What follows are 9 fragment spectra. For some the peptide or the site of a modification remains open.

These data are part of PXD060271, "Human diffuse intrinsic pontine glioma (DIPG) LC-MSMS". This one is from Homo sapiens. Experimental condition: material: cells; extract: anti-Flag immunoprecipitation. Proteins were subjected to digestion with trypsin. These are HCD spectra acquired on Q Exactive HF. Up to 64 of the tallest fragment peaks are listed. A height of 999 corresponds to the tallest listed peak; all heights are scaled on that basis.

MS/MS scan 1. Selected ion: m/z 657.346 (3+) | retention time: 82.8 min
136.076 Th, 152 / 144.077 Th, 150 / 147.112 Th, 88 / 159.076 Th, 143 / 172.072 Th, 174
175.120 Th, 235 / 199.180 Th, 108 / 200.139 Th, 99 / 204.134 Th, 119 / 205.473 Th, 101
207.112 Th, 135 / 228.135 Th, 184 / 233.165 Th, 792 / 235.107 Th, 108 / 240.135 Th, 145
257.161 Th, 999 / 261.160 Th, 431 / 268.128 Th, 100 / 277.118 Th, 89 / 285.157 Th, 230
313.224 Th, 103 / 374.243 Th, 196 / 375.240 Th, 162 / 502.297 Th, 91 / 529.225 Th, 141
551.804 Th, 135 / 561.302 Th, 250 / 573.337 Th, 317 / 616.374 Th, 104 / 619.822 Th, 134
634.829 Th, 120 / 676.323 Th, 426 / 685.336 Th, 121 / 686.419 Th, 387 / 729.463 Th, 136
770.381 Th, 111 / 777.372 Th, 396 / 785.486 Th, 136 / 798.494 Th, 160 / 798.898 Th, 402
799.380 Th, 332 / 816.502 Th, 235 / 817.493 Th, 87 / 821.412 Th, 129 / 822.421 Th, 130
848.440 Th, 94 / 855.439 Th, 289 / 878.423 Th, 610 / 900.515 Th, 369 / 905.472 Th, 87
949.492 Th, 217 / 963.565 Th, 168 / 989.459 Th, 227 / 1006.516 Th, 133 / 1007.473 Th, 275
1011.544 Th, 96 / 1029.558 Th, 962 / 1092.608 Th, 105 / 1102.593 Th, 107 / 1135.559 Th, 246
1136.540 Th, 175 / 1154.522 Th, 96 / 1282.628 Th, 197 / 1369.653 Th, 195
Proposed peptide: KLFIGGLSFETTDE(+57.02)SLR - 0.75 / something unlisted - 0.25
Observed mass: 1969.016 Da
Labelled peaks: y1 at 175.12; int IGG at 228.14; int LFI at 374.24; y3 at 375.24; y4 at 561.30; b6 at 616.37; y5 at 676.32; b7 at 729.46; y6 at 777.37; b8-H2O at 798.49; b8 at 816.50; y7 at 878.42; b9 at 963.57; y8-H2O at 989.46; y8 at 1007.47; b10 at 1092.61; y9-H2O at 1136.54; y9 at 1154.52

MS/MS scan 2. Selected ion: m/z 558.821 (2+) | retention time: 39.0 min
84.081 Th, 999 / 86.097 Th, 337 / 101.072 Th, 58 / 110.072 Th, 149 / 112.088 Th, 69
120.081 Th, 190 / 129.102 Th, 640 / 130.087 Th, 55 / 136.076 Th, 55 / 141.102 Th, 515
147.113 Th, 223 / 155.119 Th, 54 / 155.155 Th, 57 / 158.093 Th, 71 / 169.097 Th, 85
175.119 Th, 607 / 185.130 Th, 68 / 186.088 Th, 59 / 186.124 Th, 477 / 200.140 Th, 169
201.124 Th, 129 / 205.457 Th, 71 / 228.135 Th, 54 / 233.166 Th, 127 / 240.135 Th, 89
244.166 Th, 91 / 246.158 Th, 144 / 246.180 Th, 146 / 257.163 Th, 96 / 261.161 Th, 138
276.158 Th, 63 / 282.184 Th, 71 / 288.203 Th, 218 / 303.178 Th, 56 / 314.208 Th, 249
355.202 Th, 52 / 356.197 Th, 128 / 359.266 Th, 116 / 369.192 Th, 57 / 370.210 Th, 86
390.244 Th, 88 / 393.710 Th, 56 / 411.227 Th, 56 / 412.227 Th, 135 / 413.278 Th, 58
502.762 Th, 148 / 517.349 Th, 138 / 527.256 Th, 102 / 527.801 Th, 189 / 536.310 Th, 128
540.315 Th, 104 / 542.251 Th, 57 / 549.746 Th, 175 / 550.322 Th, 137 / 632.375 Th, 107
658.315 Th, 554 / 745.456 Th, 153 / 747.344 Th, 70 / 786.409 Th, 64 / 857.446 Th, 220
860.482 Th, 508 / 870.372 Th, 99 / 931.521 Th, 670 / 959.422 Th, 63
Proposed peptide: K(+57.02)ADIDLTKR - 0.45 / (+57.02)-KADIDLTKR - 0.40
Observed mass: 1115.627 Da
Labelled peaks (best match): imm K-NH3 at 84.08; imm L/I at 86.10; imm R-NH3 at 112.09; y1-NH3 at 158.09; y1 at 175.12; b2-NH3 at 240.14; b2 at 257.16; y4 at 517.35; y5 at 632.38; y6 at 745.46; y7 at 860.48; y8 at 931.52

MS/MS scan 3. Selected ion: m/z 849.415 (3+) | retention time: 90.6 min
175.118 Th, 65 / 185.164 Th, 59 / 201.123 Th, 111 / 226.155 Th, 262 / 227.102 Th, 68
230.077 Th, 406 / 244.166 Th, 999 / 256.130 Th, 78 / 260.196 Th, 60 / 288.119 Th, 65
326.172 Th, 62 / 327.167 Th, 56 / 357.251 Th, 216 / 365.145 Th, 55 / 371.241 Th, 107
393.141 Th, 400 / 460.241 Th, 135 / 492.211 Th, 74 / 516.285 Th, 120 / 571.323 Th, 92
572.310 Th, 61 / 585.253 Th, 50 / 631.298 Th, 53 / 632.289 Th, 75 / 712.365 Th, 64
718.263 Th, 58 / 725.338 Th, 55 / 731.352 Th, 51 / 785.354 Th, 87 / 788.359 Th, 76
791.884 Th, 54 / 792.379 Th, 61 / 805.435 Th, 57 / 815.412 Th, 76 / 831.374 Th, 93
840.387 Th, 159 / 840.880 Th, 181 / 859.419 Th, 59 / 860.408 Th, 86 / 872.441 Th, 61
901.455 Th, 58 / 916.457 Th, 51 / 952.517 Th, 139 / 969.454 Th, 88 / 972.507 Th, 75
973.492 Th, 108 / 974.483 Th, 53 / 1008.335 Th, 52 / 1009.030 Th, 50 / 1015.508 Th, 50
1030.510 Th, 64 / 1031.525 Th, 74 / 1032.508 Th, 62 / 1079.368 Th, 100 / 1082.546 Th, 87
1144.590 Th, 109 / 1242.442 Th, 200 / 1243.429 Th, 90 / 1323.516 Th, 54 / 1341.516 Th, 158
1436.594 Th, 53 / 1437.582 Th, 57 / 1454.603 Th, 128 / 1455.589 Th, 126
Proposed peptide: DNYVPEVSALDQEIIEVD(+57.02)PDTK - 0.40 / something unlisted - 0.60
Observed mass: 2545.223 Da
Labelled peaks: b2 at 230.08; a3 at 365.15; b3 at 393.14; y4 at 460.24; b4 at 492.21; y5 at 632.29; y6 at 731.35; y7 at 860.41; y8 at 973.49

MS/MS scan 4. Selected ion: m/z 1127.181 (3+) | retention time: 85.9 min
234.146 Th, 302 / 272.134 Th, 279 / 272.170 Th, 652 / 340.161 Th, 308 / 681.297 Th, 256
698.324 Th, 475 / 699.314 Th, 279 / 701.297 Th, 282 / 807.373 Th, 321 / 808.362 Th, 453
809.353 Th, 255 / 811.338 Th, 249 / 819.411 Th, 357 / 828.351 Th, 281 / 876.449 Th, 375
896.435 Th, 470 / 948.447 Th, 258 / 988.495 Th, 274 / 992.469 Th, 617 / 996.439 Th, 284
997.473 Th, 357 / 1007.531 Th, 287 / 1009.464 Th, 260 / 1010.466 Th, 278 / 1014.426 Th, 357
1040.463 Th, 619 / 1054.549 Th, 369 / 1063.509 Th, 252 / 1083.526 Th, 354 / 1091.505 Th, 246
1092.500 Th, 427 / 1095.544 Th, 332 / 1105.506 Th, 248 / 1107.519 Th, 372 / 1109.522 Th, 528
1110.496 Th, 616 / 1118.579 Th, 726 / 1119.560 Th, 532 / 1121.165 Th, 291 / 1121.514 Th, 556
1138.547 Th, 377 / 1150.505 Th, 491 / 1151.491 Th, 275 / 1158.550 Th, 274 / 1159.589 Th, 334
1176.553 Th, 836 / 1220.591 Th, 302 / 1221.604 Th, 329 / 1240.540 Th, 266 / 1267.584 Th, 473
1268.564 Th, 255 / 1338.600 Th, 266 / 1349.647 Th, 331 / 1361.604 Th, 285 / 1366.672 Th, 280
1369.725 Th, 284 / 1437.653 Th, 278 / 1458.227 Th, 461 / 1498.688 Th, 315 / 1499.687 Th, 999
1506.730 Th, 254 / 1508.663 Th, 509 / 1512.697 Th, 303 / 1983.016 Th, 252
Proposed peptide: GFGFVEFEDPRDADDAVYELDGKELC(+57.02)SE(+14.02)R - 0.15 / GFGFVEFEDPRDADDAVYELDGKE(+14.02)LC(+57.02)SER - 0.15 / something unlisted - 0.70
Observed mass: 3378.521 Da
Labelled peaks (best match): y6 at 807.37; y17²⁺ at 992.47; y9 at 1107.52; p-NH3³⁺ at 1121.51; y20²⁺ at 1176.55; y11 at 1349.65

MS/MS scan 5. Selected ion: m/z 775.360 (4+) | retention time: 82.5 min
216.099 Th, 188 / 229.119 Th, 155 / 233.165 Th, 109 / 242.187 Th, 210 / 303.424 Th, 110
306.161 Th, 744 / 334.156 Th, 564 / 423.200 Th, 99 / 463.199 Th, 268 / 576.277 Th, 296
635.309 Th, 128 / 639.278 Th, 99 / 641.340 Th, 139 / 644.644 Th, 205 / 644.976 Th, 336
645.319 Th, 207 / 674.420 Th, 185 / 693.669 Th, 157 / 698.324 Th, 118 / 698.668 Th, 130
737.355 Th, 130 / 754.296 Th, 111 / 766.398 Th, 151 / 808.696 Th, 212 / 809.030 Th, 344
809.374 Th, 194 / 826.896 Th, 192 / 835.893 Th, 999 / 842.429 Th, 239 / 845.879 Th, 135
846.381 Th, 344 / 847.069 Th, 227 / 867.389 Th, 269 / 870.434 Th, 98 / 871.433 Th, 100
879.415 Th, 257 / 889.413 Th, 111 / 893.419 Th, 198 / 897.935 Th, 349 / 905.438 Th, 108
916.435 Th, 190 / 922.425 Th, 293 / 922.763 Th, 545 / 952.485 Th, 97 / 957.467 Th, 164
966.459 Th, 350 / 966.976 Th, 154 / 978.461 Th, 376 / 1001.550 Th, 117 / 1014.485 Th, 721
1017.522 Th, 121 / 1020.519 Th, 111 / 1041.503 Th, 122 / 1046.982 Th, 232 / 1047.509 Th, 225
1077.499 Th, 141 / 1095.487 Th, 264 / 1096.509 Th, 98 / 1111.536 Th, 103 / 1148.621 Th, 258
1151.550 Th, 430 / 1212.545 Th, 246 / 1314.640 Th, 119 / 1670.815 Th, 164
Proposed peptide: FWEVISDEHGIDPTGTYHGDSD(-18.01)LQLER - 0.20 / FWEVISDEHGIDPTGTYHGDS(-18.01)DLQLER - 0.10 / FWEVISDEHGIDPTGTYHGDSDLQLE(-18.01)R - 0.10 / something unlisted - 0.60
Observed mass: 3097.411 Da
Labelled peaks (best match): int EV at 229.12; a2 at 306.16; b2 at 334.16; int HGID at 423.20; b3 at 463.20; y10²⁺ at 576.28; y19³⁺ at 698.32; y22³⁺ at 808.70; y22³⁺ 13C at 809.03; y15-H2O²⁺ at 826.90; y15²⁺ at 835.89; y7 at 842.43; y23³⁺ at 846.38; y24³⁺ at 879.42; y16²⁺ at 893.42; y25³⁺ at 922.43; y25³⁺ 13C at 922.76; y8 at 957.47; y18²⁺ at 978.46; y9 at 1014.49; y19²⁺ at 1046.98; y10 at 1151.55; y22²⁺ at 1212.55

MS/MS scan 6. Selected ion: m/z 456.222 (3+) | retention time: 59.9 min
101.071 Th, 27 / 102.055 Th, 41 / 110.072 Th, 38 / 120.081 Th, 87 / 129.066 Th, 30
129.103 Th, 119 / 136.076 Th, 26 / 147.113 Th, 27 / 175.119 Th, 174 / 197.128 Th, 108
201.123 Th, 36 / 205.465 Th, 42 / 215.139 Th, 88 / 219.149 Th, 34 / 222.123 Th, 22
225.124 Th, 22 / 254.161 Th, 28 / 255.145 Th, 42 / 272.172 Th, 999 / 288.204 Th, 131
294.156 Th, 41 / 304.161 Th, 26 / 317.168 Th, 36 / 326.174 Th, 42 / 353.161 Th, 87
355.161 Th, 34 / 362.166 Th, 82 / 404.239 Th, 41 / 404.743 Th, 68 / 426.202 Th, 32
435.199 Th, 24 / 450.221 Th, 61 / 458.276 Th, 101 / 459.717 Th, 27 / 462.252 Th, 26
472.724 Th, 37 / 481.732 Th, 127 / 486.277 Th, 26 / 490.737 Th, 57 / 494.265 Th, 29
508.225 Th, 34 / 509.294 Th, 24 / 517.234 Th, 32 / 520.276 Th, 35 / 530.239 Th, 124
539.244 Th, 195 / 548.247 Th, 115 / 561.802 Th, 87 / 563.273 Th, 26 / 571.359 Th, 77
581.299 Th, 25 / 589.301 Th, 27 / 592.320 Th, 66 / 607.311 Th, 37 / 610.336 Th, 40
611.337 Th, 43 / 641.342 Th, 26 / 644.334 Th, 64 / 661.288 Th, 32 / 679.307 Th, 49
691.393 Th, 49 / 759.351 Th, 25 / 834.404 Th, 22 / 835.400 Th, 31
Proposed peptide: ELLTLDEKDPR with a calcium ion in place of two protons (+37.947 Da); the site is not settled - 0.90
Observed mass: 1365.644 Da
Labelled peaks: imm E at 102.06; y1 at 175.12; int LT-H2O at 197.13; int LT at 215.14; y2-H2O at 254.16; y2-NH3 at 255.15; y2 at 272.17; p-H2O³⁺ at 450.22; b8-H2O²⁺ at 481.73; b8²⁺ at 490.74; b9-H2O²⁺ at 539.24; b9²⁺ at 548.25; y5 at 644.33

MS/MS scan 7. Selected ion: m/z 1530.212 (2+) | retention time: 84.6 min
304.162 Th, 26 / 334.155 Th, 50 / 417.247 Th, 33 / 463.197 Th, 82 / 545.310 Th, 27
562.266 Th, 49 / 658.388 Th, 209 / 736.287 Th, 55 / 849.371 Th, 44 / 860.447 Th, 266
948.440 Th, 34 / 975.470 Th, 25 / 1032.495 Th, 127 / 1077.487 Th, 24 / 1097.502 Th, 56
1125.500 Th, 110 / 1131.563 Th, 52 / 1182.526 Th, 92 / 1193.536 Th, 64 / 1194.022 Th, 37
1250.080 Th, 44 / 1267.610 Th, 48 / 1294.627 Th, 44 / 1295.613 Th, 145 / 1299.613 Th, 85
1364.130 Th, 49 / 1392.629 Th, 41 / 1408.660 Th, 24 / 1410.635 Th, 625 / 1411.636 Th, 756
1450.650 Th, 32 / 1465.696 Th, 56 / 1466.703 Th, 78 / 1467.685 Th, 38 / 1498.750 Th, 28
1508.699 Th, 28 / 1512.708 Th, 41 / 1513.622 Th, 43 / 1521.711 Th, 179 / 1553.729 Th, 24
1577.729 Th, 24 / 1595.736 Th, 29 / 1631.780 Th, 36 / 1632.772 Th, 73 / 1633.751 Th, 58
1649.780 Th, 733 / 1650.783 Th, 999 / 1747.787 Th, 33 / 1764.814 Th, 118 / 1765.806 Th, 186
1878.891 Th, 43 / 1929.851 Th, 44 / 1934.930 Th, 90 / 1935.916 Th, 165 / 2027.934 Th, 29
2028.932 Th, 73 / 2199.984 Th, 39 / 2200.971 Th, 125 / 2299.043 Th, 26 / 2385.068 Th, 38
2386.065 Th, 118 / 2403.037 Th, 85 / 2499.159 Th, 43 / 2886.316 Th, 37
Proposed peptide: FWEVISD(-18.01)EHGIDPSGNYVGDSDLQLER - 0.45 / FWEVIS(-18.01)DEHGIDPSGNYVGDSDLQLER - 0.20 / FWEVISDE(-18.01)HGIDPSGNYVGDSDLQLER - 0.20 / something unlisted - 0.15
Observed mass: 3058.409 Da
Labelled peaks (best match): y2 at 304.16; b2 at 334.16; y3 at 417.25; b3 at 463.20; y4 at 545.31; b4 at 562.27; y5 at 658.39; y7 at 860.45; y8 at 975.47; y9 at 1032.50; a9 at 1097.50; b9 at 1125.50; y10 at 1131.56; b10 at 1182.53; a11 at 1267.61; y11 at 1294.63; b11 at 1295.61; b12-H2O at 1392.63; y12 at 1408.66; b12 at 1410.64; b12 13C at 1411.64; y13 at 1465.70; y13 13C at 1466.70; p-NH3²⁺ at 1521.71; y15-H2O at 1631.78; y15-NH3 at 1632.77; b15-H2O at 1633.75; y15 at 1649.78; y15 13C at 1650.78; b16-H2O at 1747.79; y16 at 1764.81; b16 at 1765.81; y18 at 1934.93; b18 at 2027.93; b20 at 2199.98; y22 at 2385.07

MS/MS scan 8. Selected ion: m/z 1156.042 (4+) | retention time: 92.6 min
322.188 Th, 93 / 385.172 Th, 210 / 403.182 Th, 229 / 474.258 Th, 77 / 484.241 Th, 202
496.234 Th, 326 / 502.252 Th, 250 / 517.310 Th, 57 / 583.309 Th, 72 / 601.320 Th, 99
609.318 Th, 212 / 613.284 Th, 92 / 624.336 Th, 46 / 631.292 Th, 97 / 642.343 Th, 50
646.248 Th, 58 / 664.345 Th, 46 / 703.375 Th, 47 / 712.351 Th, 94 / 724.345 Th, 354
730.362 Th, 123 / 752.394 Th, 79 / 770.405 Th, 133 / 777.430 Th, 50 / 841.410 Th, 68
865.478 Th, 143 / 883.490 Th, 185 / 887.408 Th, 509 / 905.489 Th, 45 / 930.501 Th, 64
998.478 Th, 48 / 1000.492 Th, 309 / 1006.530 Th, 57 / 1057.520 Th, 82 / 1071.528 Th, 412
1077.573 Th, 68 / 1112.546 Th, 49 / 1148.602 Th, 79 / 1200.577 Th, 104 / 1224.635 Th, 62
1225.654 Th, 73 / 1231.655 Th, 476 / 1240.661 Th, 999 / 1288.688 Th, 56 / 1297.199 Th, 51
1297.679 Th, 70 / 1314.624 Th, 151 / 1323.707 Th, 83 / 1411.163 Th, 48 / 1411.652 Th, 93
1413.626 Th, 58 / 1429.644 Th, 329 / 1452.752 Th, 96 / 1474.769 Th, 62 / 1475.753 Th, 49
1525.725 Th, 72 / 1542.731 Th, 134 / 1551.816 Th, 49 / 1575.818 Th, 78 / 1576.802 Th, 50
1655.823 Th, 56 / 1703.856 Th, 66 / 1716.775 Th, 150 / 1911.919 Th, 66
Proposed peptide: unassigned
Observed mass: 4620.139 Da

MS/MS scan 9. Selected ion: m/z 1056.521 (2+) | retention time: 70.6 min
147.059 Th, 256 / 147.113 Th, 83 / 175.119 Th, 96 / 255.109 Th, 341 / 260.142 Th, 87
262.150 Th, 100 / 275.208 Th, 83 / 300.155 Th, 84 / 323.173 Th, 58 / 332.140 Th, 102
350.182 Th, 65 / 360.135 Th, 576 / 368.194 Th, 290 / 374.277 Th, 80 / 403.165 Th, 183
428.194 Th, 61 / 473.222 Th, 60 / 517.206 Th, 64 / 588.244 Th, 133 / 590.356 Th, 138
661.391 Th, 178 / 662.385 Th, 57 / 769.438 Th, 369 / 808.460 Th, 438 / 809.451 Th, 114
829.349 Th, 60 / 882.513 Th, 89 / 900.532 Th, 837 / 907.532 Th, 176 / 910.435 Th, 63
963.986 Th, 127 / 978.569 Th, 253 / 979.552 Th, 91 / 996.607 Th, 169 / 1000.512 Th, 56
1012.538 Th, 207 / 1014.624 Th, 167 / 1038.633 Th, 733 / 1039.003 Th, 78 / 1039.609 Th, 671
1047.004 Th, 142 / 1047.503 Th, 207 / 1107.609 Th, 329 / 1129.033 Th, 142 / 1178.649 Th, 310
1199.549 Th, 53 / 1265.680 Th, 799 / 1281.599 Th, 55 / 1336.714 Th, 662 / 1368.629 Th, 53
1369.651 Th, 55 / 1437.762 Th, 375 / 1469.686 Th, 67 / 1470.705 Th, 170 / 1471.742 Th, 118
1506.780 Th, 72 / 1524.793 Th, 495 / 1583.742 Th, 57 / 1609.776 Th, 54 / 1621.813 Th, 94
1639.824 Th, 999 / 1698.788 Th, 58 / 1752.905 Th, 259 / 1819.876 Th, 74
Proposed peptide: ANC(+71.04)IDSTASAEAVFASEVKK - 0.90
PTMs: propionamide on C3
Elemental formula: C89H146N24O33S
Theoretical neutral mass: 2111.0205 Da
Observed mass: 2111.027 Da
Labelled peaks: y1 at 147.11; y2 at 275.21; int EAV at 300.16; a3 at 332.14; b3 at 360.14; y3 at 374.28; int C(+71.04)ID at 403.17; b4 at 473.22; int NC(+71.04)ID at 517.21; b5 at 588.24; y5 at 590.36; y6 at 661.39; y7 at 808.46; b8-H2O at 829.35; y8 at 907.53; y18²⁺ at 963.99; y9 at 978.57; y10 at 1107.61; y11 at 1178.65; y12 at 1265.68; y13 at 1336.71; y14 at 1437.76; y15-H2O at 1506.78; y15 at 1524.79; y16-H2O at 1621.81; y16 at 1639.82; y17 at 1752.91